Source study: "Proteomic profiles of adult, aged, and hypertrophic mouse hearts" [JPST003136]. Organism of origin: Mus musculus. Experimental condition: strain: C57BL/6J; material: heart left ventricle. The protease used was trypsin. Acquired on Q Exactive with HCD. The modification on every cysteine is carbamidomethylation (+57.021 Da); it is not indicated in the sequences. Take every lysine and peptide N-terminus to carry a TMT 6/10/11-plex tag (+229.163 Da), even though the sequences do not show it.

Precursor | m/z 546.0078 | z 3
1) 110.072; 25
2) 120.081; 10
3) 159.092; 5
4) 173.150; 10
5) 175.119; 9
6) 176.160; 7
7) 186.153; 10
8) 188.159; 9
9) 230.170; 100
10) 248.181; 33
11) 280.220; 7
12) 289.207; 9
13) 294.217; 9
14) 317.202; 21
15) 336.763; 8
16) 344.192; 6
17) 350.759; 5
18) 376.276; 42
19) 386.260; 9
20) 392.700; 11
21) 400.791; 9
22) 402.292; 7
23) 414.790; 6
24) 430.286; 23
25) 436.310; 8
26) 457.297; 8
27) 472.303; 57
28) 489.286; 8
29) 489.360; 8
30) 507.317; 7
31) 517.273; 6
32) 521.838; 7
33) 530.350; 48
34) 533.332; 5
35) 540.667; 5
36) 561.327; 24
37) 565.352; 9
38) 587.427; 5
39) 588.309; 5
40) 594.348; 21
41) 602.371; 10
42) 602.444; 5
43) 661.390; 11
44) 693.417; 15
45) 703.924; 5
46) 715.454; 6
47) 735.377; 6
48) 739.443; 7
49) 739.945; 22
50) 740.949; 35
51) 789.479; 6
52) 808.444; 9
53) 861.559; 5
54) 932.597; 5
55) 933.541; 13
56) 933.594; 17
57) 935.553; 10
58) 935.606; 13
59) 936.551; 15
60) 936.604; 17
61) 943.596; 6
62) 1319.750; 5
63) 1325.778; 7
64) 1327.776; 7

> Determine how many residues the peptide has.
Length: 8 residues.

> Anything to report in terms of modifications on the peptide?
None to report.

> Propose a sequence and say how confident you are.
- KLQDVSMK | very strong

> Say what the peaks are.
230.170 -> cleaved tag, 294.217 -> b(1)++, 350.759 -> b(2)++, 376.276 -> y(1), 414.790 -> b(3)++, 472.303 -> b(4)++, 507.317 -> y(2), 521.838 -> b(5)++, 565.352 -> b(6)++, 587.427 -> b(1), 594.348 -> y(3), 693.417 -> y(4), 808.444 -> y(5), 943.596 -> b(4)

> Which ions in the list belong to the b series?
b1, b2, b3, b4, b5 and b6.